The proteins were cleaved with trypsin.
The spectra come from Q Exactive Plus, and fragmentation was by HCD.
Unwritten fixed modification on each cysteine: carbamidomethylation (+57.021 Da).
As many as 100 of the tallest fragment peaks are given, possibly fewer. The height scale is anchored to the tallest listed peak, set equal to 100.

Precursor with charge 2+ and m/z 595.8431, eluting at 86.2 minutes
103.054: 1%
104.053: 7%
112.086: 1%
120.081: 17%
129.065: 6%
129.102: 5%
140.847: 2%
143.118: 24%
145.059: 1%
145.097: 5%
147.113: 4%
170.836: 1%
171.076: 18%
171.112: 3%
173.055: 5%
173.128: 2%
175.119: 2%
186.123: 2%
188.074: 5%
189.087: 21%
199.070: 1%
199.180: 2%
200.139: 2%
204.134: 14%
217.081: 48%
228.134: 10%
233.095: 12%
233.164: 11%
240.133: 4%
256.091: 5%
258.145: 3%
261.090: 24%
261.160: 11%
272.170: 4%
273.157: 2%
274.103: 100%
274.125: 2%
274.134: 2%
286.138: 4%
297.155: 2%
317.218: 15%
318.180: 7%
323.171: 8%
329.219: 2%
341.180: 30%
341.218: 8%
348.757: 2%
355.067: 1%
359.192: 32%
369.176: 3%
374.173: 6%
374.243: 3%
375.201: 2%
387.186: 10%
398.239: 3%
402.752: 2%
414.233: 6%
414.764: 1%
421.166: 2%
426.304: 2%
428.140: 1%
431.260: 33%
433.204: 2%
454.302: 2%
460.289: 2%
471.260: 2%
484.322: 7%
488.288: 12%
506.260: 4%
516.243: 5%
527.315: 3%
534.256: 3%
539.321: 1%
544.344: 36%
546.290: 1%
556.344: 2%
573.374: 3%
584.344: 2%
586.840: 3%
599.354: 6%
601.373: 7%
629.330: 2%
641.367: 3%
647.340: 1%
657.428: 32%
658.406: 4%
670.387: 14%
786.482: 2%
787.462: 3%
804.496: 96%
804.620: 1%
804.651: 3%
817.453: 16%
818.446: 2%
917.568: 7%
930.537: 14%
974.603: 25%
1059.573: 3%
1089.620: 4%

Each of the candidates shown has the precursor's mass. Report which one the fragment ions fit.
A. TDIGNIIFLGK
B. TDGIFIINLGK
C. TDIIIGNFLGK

Best fit: B
Looking at matched b and y ions, we get 10 for A, 16 for B and 9 for C.

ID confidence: firm
Peak annotations: 120.081 Imm-F | 129.102 y(1)-H2O | 143.118 GI-CO internal | 145.059 DG-CO internal | 147.113 y(1) | 171.112 GI internal | 173.055 DG internal | 186.123 y(2)-H2O | 189.087 a(2) | 199.070 b(2)-H2O | 200.139 IN-CO internal | 204.134 y(2) | 217.081 b(2) | 228.134 IN internal | 233.164 IF-CO internal | 256.091 b(3)-H2O | 261.160 IF internal | 274.103 b(3) | 286.138 DGI internal | 317.218 y(3) | 318.180 GIF internal | 329.219 y(6)++ | 341.218 IIN internal | 359.192 a(4) | 369.176 b(4)-H2O | 374.243 IFI internal | 387.186 b(4) | 398.239 INLG internal | 402.752 y(7)++ | 414.233 y(4)-NH3 | 431.260 y(4) | 433.204 DGIF internal | 454.302 IINL internal | 488.288 FIIN internal | 506.260 a(5) | 516.243 b(5)-H2O | 527.315 y(5)-NH3 | 534.256 b(5) | 544.344 y(5) | 586.840 precursor-H2O++ | 629.330 b(6)-H2O | 647.340 b(6) | 657.428 y(6) | 787.462 y(7)-NH3 | 804.496 y(7) | 974.603 y(9) | 1089.620 y(10)